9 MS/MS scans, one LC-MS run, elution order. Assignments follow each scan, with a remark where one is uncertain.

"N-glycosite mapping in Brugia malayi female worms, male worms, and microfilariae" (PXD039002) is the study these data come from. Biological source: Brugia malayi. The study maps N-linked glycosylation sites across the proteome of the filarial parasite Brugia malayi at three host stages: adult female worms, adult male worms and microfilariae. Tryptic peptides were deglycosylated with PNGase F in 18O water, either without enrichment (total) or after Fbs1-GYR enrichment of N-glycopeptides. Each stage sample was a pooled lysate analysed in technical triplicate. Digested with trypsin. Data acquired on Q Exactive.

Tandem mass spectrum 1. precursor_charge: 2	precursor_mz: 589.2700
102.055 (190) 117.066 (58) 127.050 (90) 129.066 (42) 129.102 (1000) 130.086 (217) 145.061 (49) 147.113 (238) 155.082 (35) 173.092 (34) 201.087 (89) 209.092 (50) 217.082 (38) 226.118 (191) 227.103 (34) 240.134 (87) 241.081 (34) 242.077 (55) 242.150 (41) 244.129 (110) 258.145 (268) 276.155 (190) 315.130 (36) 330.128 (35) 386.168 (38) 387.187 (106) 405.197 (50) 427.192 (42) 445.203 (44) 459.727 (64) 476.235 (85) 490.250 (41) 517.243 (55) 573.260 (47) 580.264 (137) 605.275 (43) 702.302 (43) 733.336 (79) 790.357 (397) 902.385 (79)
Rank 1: GSDKGGAEAEEK 0.99
Fragment matches: 102.055 -> Imm-E, 117.066 -> a2, 127.050 -> b2-H2O, 129.066 -> internal GA, 129.102 -> y1-H2O, 130.086 -> y1-NH3, 145.061 -> b2, 147.113 -> y1, 173.092 -> internal AE-CO, 201.087 -> internal AE, 242.077 -> b3-H2O, 244.129 -> internal DK, 258.145 -> y2-H2O, 276.155 -> y2, 315.130 -> internal GGAE, 330.128 -> internal EAE, 387.187 -> y3-H2O, 405.197 -> y3, 427.192 -> b5-H2O, 445.203 -> b5, 459.727 -> y9++, 476.235 -> y4, 517.243 -> y10++, 573.260 -> b7, 580.264 -> prec-H2O++, 605.275 -> y5, 702.302 -> b8, 733.336 -> y7, 790.357 -> y8, 902.385 -> b10

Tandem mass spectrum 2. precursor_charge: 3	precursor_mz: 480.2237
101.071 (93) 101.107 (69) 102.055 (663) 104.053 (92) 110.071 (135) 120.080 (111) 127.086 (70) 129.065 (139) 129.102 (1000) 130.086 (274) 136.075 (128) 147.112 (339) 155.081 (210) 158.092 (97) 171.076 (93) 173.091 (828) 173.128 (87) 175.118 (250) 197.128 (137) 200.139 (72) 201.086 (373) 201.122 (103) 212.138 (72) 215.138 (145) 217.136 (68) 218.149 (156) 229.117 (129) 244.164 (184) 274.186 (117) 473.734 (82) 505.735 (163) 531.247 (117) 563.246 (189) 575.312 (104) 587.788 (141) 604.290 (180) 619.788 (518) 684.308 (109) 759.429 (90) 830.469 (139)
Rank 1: AEIDMM(+15.99)KEEQAK 0.55; AEIDM(+15.99)MKEEQAK 0.45
Same sequence; the site is what is uncertain.
Fragment matches (first sequence): 101.071 -> Imm-Q, 101.107 -> Imm-K, 102.055 -> Imm-E, 104.053 -> Imm-M, 129.102 -> y1-H2O, 130.086 -> y1-NH3, 147.112 -> y1, 173.091 -> a2, 200.139 -> y2-H2O, 201.086 -> b2, 201.122 -> y2-NH3, 218.149 -> y2, 229.117 -> internal ID, 473.734 -> y8-CH4SO++, 505.735 -> y8++, 531.247 -> y9-CH4SO++, 563.246 -> y9++, 587.788 -> y10-CH4SO++, 604.290 -> y5, 619.788 -> y10++, 684.308 -> y11++

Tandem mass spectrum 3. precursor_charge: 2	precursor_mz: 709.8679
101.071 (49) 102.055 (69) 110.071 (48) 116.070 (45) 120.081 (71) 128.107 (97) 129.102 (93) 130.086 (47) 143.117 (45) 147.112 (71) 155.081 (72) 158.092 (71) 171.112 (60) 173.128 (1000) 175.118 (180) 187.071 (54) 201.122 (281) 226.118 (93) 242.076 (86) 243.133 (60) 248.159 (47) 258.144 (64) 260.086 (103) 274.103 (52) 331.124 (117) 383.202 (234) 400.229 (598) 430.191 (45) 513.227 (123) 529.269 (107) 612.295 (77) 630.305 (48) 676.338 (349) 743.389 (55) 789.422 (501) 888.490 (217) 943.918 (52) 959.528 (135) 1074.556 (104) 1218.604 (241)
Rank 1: SIGSDAVIFEPGAR 0.99
Fragment matches: 102.055 -> Imm-E, 120.081 -> Imm-F, 143.117 -> internal IG-CO, 155.081 -> internal PG, 158.092 -> y1-NH3, 171.112 -> internal IG, 173.128 -> a2, 175.118 -> y1, 187.071 -> internal DA, 201.122 -> b2, 226.118 -> internal PGA, 242.076 -> internal GSD-H2O, 258.144 -> b3, 260.086 -> internal GSD, 274.103 -> internal SDA, 331.124 -> internal GSDA, 383.202 -> y4-NH3, 400.229 -> y4, 513.227 -> b6-H2O, 529.269 -> y5, 612.295 -> b7-H2O, 630.305 -> b7, 676.338 -> y6, 743.389 -> b8, 789.422 -> y7, 888.490 -> y8, 959.528 -> y9, 1074.556 -> y10, 1218.604 -> y12

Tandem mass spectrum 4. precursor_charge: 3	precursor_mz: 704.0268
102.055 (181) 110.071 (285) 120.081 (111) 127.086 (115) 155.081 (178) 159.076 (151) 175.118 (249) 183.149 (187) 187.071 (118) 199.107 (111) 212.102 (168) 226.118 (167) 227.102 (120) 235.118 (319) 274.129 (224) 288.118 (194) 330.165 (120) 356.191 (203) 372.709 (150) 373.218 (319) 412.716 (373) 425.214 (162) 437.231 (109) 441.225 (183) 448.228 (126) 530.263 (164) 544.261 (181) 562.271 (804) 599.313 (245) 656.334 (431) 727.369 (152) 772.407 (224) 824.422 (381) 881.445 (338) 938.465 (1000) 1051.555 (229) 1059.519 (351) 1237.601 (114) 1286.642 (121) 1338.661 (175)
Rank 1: HPGGVNPITGEIGGPAGPEPTR 0.99
Fragment matches: 102.055 -> Imm-E, 110.071 -> Imm-H, 127.086 -> internal PG-CO, 155.081 -> internal PG, 159.076 -> internal TG, 175.118 -> y1, 187.071 -> internal GE, 199.107 -> internal PT, 212.102 -> internal NP, 226.118 -> internal GPA, 227.102 -> internal PE, 235.118 -> b2, 274.129 -> b3-H2O, 288.118 -> internal TGE, 330.165 -> b7++, 356.191 -> y3-NH3, 373.218 -> y3, 412.716 -> y8++, 425.214 -> internal PGGVN, 437.231 -> b9++, 441.225 -> y9++, 448.228 -> b5, 530.263 -> b11++, 544.261 -> b6-H2O, 562.271 -> b6, 599.313 -> y5, 656.334 -> y6, 727.369 -> y7, 772.407 -> b8, 824.422 -> y8, 881.445 -> y9, 938.465 -> y10, 1051.555 -> y11, 1059.519 -> b11, 1286.642 -> b14, 1338.661 -> y14

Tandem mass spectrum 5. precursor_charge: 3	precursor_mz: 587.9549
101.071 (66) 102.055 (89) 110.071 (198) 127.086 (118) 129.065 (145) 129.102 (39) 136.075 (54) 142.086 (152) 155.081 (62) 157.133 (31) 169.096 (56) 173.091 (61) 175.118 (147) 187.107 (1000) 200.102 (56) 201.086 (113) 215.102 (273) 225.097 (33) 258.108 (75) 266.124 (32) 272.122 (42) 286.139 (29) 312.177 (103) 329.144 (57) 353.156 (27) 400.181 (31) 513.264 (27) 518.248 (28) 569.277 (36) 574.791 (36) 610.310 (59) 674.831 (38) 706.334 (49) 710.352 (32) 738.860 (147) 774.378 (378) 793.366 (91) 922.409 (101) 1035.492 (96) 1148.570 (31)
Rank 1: DVAGAEALLESHQEHR 0.99
Fragment matches: 101.071 -> Imm-Q, 102.055 -> Imm-E, 110.071 -> Imm-H, 129.065 -> internal AG, 173.091 -> internal AE-CO, 175.118 -> y1, 187.107 -> a2, 200.102 -> internal AGA, 201.086 -> internal AE, 215.102 -> b2, 225.097 -> internal SH, 258.108 -> internal QE, 266.124 -> internal HQ, 272.122 -> internal AEA, 286.139 -> b3, 312.177 -> y2, 329.144 -> internal AGAE, 353.156 -> internal SHQ, 518.248 -> y8++, 569.277 -> y4, 574.791 -> y9++, 610.310 -> y10++, 674.831 -> y11++, 706.334 -> y5, 710.352 -> y12++, 738.860 -> y13++, 774.378 -> y14++, 793.366 -> y6, 922.409 -> y7, 1035.492 -> y8, 1148.570 -> y9

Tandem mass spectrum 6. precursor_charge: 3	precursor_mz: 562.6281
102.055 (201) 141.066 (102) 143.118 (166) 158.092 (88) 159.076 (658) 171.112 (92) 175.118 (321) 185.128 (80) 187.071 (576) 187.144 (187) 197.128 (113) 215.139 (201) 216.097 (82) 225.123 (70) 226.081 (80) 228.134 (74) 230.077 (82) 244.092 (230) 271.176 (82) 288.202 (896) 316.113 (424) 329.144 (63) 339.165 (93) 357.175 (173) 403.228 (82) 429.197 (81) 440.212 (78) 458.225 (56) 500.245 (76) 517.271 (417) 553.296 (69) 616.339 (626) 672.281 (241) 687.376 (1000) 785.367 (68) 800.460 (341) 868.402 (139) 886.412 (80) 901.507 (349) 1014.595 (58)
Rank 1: DAEINELTIAVNDLR 0.99
Fragment matches: 102.055 -> Imm-E, 143.118 -> internal AV-CO, 158.092 -> y1-NH3, 159.076 -> a2, 171.112 -> internal AV, 175.118 -> y1, 185.128 -> internal IA, 187.071 -> b2, 187.144 -> internal LT-CO, 197.128 -> internal LT-H2O, 215.139 -> internal LT, 216.097 -> internal NE-CO, 226.081 -> internal NE-H2O, 228.134 -> internal IN, 230.077 -> internal ND, 244.092 -> internal NE, 271.176 -> y2-NH3, 288.202 -> y2, 316.113 -> b3, 329.144 -> internal VND, 339.165 -> internal EIN-H2O, 357.175 -> internal EIN, 403.228 -> y3, 429.197 -> b4, 458.225 -> internal NELT, 500.245 -> y4-NH3, 517.271 -> y4, 616.339 -> y5, 672.281 -> b6, 687.376 -> y6, 785.367 -> b7, 800.460 -> y7, 868.402 -> b8-H2O, 886.412 -> b8, 901.507 -> y8, 1014.595 -> y9

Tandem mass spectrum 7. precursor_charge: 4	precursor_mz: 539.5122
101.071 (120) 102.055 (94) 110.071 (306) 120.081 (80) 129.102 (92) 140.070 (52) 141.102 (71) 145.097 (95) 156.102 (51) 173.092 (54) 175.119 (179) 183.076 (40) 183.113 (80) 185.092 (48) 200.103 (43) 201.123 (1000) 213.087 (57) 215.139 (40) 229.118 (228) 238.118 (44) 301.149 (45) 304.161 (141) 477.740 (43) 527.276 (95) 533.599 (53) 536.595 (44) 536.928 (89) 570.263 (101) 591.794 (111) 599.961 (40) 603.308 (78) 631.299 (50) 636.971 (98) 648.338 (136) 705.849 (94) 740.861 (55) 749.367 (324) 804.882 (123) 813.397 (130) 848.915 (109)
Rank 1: DLETAQSDLEVLRDHEER 0.99
Fragment matches: 101.071 -> Imm-Q, 102.055 -> Imm-E, 110.071 -> Imm-H, 145.097 -> internal TA-CO, 173.092 -> internal TA, 175.119 -> y1, 200.103 -> internal AQ, 201.123 -> a2, 229.118 -> b2, 301.149 -> internal TAQ, 304.161 -> y2, 477.740 -> y7++, 527.276 -> y8++, 570.263 -> y4, 591.794 -> y9++, 599.961 -> y15+++, 648.338 -> y10++, 705.849 -> y11++, 749.367 -> y12++, 804.882 -> y13-NH3++, 813.397 -> y13++, 848.915 -> y14++

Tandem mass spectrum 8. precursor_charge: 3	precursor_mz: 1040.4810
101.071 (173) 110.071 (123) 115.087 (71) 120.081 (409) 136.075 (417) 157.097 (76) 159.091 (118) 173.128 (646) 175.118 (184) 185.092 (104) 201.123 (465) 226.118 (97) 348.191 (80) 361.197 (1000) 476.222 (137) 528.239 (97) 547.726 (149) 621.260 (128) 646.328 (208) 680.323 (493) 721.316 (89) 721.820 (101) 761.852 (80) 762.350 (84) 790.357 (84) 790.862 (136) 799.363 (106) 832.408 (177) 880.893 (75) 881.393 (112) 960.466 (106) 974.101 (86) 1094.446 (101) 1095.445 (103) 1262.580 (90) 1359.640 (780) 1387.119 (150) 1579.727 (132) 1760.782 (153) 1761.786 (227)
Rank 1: TVFPQSTHDANQDVGYPSSQQWGLDWR 0.99
Fragment matches: 101.071 -> Imm-Q, 110.071 -> Imm-H, 120.081 -> Imm-F, 136.075 -> Imm-Y, 157.097 -> internal VG, 159.091 -> Imm-W, 173.128 -> a2, 175.118 -> y1, 185.092 -> internal PS, 201.123 -> b2, 226.118 -> internal PQ, 348.191 -> b3, 361.197 -> y2, 476.222 -> y3, 528.239 -> internal PSSQQ, 646.328 -> y5, 680.323 -> y11++, 721.316 -> b13++, 721.820 -> b13++ M+1, 761.852 -> y12++, 762.350 -> y12++ M+1, 799.363 -> b15++, 832.408 -> y6, 880.893 -> b16++, 881.393 -> b16++ M+1, 960.466 -> y7, 1262.580 -> y10, 1359.640 -> y11, 1579.727 -> y13, 1760.782 -> b16, 1761.786 -> b16 M+1

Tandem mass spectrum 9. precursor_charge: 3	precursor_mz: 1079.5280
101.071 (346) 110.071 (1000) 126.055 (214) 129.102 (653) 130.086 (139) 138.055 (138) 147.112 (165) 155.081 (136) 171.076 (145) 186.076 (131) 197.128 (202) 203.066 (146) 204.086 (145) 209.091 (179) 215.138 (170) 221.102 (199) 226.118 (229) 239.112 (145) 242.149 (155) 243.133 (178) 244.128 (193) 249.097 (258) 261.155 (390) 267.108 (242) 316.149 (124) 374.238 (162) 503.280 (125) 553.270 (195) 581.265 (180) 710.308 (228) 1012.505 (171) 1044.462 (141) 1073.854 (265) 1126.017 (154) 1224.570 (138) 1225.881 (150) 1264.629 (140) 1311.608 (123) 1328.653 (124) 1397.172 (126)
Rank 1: SDIQHELEELNDRLDEQGGATAAQIEINK 0.90
Fragment matches: 101.071 -> Imm-Q, 110.071 -> Imm-H, 129.102 -> y1-H2O, 130.086 -> y1-NH3, 147.112 -> y1, 203.066 -> b2, 244.128 -> y2-NH3, 261.155 -> y2, 316.149 -> b3, 374.238 -> y3, 503.280 -> y4, 553.270 -> a5, 581.265 -> b5, 710.308 -> b6, 1073.854 -> prec-NH3+++, 1328.653 -> y24++, 1397.172 -> y25++